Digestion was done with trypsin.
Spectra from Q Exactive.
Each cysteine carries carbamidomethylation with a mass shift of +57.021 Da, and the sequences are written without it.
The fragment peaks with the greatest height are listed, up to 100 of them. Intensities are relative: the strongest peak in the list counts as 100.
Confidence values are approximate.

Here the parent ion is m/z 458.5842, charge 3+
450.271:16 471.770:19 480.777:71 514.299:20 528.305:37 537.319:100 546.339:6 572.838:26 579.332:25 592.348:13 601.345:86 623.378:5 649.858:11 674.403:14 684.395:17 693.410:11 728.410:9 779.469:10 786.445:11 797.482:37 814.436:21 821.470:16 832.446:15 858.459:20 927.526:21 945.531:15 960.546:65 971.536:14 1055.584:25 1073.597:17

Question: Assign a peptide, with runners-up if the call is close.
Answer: GDGAIYLRFPHK (99%)

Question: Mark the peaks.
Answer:
684.395	y5
797.482	y6
960.546	y7
480.777	y7^2
537.319	y8^2
572.838	y9^2
601.345	y10^2
649.858	y11-18^2
546.339	IYLR internal

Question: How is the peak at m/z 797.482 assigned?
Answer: The ion observed at m/z 797.482 is y6. It represents the last 6 residues (LRFPHK), charge 1+.

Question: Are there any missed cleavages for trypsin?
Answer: 1: after R8.

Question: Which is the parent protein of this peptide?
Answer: 3'(2'),5'-bisphosphate nucleotidase 1 (SAL1, Q42546), residues 269 to 280 (shared; other genes: 2).

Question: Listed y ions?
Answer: y5, y6, y7, y8, y9 and y10.